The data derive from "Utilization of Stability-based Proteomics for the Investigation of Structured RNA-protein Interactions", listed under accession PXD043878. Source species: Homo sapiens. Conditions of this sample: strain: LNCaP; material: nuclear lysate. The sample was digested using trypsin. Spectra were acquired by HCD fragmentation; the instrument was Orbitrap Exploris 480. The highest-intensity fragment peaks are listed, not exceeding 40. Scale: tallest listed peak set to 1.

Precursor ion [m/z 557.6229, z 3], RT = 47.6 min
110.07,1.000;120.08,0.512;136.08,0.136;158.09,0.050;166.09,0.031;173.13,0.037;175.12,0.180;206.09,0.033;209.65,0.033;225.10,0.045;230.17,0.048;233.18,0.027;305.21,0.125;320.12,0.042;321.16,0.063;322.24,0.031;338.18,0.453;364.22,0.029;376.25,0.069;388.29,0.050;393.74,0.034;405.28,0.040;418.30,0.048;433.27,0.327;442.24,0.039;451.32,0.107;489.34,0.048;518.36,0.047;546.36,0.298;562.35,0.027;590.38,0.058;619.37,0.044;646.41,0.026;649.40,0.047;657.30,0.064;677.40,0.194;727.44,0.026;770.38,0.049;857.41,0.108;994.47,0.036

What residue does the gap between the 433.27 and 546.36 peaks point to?
Gap 113.09: leucine or isoleucine (L/I), residue mass 113.08.

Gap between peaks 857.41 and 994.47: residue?
Observed difference: 137.06. Matching residue: histidine (H). Residue mass: 137.06.

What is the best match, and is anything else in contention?
[+304.2071]-QLMHSLFGDYR
Probability: 0.99

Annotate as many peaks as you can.
mz,ion
110.07,H immonium
120.08,F immonium
338.18,y2+
433.27,b1+
546.36,b2+
677.40,b3+
175.12,y1+
136.08,Y immonium
305.21,tag ion
857.41,y7+
657.30,y5+
321.16,y2-NH3+
158.09,y1-NH3+
770.38,y6+
518.36,a2+
649.40,a3+
225.10,int. HS
320.12,int. FGD
405.28,a1+
442.24,b5-H2O++
994.47,y8+

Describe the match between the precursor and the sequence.
The mass error is -6.1 ppm, as the calculated m/z is 557.6263.

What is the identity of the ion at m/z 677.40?
The identity of the m/z 677.40 peak is b3+: the first 3 residues (QLM), charge 1+.